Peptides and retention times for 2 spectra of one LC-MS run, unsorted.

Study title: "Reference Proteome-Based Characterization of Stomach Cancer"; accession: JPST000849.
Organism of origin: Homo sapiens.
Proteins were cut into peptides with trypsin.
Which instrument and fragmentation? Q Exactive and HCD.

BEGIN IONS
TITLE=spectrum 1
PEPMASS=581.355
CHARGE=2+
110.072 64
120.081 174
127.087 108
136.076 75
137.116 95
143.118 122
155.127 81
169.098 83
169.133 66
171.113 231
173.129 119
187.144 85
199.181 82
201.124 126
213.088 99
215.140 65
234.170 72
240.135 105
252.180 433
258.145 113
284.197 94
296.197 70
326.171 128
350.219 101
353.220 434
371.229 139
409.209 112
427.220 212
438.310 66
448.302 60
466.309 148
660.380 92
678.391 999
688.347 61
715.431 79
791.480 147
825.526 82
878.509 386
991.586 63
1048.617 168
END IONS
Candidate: LGLSIPDLTPK[Label:13C(6)15N(2)]
Confidence: 0.99
Not ruled out: none found
Annotated peaks:
678.391  y6
353.220  b4-H2O
252.180  y2
878.509  y8
171.113  b2
427.220  internal-PDLT
1048.617  y10
466.309  y4
791.480  y7
371.229  b4
326.171  internal-IPD
201.124  internal-LS
143.118  a2
173.129  internal-LS-CO
258.145  internal-GLS
240.135  internal-GLS-H2O
213.088  internal-PD
137.116  y1-H2O
284.197  b3
660.380  y6-H2O
187.144  internal-LT-CO
155.127  y1
234.170  y2-H2O
215.140  internal-LT
991.586  y9
448.302  y4-H2O
tR = 89.1 min

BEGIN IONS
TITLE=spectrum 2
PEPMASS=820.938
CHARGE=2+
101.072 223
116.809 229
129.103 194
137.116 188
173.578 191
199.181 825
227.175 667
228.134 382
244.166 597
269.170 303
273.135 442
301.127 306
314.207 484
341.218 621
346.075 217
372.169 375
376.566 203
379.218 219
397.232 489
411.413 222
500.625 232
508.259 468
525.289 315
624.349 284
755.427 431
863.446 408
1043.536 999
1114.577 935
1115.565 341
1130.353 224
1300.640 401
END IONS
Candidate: LLNWAYQQVQQNK[Label:13C(6)15N(2)]
Confidence: 0.99
Not ruled out: none found
Annotated peaks:
1043.536  y8
1114.577  y9
199.181  a2
227.175  b2
341.218  b3
397.232  y3
508.259  y4-NH3
273.135  internal-NW-CO
863.446  y7-NH3
1300.640  y10
228.134  internal-LN
372.169  internal-NWA
525.289  y4
301.127  internal-NW
269.170  y2
624.349  y5
101.072  imm. Q
379.218  y3-H2O
137.116  y1-H2O
tR = 77.3 min